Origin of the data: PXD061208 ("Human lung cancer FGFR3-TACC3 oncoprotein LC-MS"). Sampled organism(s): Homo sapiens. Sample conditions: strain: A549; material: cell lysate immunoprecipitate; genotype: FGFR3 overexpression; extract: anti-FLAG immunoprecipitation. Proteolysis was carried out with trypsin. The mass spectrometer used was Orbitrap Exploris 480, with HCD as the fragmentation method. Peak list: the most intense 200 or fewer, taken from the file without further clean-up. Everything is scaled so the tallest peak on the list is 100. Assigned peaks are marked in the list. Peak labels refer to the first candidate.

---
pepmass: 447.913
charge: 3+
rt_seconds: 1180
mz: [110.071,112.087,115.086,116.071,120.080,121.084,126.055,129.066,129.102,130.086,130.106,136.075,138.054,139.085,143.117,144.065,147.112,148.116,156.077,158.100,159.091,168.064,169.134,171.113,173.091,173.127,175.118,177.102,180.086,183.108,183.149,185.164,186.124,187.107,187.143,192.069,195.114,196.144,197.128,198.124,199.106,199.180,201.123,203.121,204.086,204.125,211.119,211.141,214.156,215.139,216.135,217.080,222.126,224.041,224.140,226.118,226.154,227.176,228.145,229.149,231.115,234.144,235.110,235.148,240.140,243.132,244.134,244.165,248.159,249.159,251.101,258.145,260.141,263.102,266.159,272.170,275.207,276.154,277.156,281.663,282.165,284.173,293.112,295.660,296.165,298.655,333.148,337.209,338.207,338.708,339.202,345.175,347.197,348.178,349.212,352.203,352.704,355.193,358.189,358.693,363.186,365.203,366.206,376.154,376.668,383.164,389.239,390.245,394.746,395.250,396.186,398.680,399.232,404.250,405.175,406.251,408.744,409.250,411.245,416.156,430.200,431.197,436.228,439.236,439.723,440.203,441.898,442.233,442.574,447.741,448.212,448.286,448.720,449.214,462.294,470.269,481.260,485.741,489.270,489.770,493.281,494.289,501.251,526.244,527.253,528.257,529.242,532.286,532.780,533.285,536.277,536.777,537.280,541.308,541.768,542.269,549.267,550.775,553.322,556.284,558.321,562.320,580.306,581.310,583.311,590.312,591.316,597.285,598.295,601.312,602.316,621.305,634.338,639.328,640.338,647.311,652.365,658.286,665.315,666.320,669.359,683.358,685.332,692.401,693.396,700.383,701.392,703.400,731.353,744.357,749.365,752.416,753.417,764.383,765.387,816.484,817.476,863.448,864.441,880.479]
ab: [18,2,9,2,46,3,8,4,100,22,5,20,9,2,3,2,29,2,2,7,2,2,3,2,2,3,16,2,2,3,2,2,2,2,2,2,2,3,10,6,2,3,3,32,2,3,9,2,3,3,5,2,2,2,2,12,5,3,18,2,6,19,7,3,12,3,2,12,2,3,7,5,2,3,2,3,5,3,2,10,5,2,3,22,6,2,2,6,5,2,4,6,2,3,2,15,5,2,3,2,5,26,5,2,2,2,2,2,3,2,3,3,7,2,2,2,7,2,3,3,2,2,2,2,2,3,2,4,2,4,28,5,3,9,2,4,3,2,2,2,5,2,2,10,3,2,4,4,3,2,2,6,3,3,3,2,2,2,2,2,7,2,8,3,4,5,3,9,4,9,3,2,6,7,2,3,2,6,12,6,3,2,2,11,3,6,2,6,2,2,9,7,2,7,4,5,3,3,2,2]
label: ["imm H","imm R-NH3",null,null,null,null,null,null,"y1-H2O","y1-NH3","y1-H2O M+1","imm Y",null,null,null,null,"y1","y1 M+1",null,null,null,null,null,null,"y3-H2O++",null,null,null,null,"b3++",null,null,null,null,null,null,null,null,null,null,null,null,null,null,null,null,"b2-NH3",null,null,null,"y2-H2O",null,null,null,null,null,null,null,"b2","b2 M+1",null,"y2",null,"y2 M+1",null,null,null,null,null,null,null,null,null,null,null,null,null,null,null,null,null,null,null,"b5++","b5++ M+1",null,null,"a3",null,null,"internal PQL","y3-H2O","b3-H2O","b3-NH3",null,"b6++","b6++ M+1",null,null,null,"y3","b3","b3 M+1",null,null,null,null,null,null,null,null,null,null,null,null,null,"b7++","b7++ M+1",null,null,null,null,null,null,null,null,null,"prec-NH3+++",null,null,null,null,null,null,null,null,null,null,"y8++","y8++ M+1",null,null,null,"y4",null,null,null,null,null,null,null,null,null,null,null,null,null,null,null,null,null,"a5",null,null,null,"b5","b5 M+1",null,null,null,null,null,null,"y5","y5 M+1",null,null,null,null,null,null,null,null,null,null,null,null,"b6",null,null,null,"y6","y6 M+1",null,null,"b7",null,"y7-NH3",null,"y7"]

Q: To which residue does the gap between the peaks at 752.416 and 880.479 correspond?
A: The residue mass of glutamine (Q) is 128.059, which matches the gap of 128.063.

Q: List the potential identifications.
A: ARHPQLLYESK, probability 0.99

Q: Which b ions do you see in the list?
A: b2, b3, b5, b6 and b7.